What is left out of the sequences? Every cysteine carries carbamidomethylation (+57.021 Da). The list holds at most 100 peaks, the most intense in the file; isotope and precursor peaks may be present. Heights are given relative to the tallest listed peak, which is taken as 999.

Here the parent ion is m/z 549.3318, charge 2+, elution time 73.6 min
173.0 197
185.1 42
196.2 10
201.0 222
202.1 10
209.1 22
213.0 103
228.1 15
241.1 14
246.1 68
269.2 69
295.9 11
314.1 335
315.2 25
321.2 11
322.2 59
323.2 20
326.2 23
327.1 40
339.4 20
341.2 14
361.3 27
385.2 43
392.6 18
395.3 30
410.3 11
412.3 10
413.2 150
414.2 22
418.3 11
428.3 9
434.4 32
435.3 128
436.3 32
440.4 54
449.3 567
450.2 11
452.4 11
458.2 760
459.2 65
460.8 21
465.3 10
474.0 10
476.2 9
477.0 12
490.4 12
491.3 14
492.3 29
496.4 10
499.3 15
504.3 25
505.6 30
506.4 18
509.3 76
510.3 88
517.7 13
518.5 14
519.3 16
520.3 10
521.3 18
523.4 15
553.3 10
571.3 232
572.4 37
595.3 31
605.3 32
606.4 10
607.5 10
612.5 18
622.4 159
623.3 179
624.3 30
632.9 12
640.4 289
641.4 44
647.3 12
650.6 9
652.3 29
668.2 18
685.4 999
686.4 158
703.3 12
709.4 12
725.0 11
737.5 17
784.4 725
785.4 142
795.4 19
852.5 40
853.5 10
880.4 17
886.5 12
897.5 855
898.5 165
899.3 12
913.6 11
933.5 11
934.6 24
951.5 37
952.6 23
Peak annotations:
685.4,y6+
897.5,y8+
458.2,y4+
784.4,y7+
449.3,y8++
314.1,b3+
640.4,b6+
571.3,y5+
201.0,b2+
173.0,a2+
623.3,b6-NH3+
898.5,y8+ 13C
622.4,b6-H2O+
686.4,y6+ 13C
413.2,b4+
785.4,y7+ 13C
510.3,b5-NH3+
509.3,b5-H2O+
246.1,y2+
459.2,y4+ 13C
641.4,b6+ 13C
385.2,a4+
852.5,b8+
951.5,b9+
572.4,y5+ 13C
395.3,b4-H2O+
624.3,b6-NH3+ 13C
361.3,y3+
952.6,b9+ 13C
414.2,b4+ 13C
853.5,b8+ 13C
Leading candidate: SIIVNLPDVK 99%
Matched intensity: 82%; From protein: ATP-dependent zinc metalloprotease FtsH (ftsH, Q601M7); Protein positions: 393-402; Precursor neutral mass: 1096.649 Da; Residues whose order the peaks leave open: S1-I2

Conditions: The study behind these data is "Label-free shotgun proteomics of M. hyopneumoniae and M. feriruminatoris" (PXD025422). Species listed for the study: Mesomycoplasma hyopneumoniae 232 and Mycoplasma feriruminatoris. Sample conditions: strain: 232; material: cells; medium: Hayflick medium without glucose with 0.5% sodium pyruvate; time: 48 h growth. Proteins were proteolysed with trypsin. The fragmentation method was CID, and the measurements were made on LTQ Orbitrap Velos. Expect fragment mass errors of up to 0.5 m/z.